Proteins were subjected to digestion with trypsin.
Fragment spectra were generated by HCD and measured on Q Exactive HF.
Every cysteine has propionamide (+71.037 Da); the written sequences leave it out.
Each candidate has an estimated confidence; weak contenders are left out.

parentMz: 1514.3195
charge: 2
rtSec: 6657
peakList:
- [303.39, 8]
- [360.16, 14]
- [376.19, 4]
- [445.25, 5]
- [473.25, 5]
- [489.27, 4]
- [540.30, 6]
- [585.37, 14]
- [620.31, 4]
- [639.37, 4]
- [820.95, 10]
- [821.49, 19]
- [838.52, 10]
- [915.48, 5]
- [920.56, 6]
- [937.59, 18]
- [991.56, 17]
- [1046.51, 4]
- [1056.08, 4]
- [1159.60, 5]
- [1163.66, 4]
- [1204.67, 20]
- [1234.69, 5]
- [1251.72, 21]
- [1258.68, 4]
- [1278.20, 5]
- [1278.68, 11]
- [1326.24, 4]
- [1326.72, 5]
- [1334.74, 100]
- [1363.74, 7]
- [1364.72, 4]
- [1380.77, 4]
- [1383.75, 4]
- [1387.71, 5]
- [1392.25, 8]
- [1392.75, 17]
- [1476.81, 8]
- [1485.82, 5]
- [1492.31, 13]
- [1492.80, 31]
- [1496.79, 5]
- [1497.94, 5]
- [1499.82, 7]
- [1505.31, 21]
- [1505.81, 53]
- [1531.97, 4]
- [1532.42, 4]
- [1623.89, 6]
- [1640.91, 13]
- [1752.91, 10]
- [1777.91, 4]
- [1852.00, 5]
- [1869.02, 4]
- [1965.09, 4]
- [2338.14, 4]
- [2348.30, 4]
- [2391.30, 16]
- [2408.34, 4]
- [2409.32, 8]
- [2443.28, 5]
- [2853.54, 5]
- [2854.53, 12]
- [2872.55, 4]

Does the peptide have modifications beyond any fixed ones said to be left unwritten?
No modification to report.

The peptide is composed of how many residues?
The peptide is 26 residues long.

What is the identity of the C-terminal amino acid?
Arginine, R.

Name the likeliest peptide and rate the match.
LMDLFPLSELVEFLEANEVPRPVTLR - 0.99

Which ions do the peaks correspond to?
y(5) at 585.37 | y(7) at 838.52 | y(8) at 937.59 | y(11) at 1251.72 | y(12) at 1380.77 | y(14) at 1640.91 | y(14)++ at 820.95 | y(16) at 1869.02 | y(17)++ at 991.56 | y(18)++ at 1056.08 | y(21) at 2408.34 | y(21)++ at 1204.67 | y(22)++ at 1278.20 | y(23)++ at 1334.74 | y(24)++ at 1392.25 | b(3) at 360.16 | b(4) at 473.25 | b(5) at 620.31 | b(9) at 1046.51 | b(10) at 1159.60 | b(11) at 1258.68 | b(12) at 1387.71 | b(21) at 2443.28 | b(25) at 2853.54 | y(7)-NH3 at 821.49 | y(8)-NH3 at 920.56 | y(10)-NH3 at 1163.66 | y(11)-NH3 at 1234.69 | y(12)-NH3 at 1363.74 | y(13)-NH3 at 1476.81 | y(14)-NH3 at 1623.89 | y(15)-NH3 at 1752.91 | y(16)-NH3 at 1852.00 | y(17)-NH3 at 1965.09 | y(21)-NH3 at 2391.30 | y(23)-NH3++ at 1326.24 | y(24)-NH3++ at 1383.75 | a(4) at 445.25 | prec-H2O++ at 1505.31 | prec-NH3++ at 1505.81 | internal DLF at 376.19 | internal LVEF at 489.27 | internal PLSEL at 540.30 | internal PLSELV at 639.37 | y(24)++ M+1 at 1392.75 | y(21) M+1 at 2409.32 | b(25) M+1 at 2854.53

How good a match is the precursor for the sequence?
theoretical_mz=1514.3148; error=+3.1 ppm.

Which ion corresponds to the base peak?
The peak at m/z 1334.74 is the ion y(23)++, which here means the last 23 residues (LFPLSELVEFLEANEVPRPVTLR), charge 2+.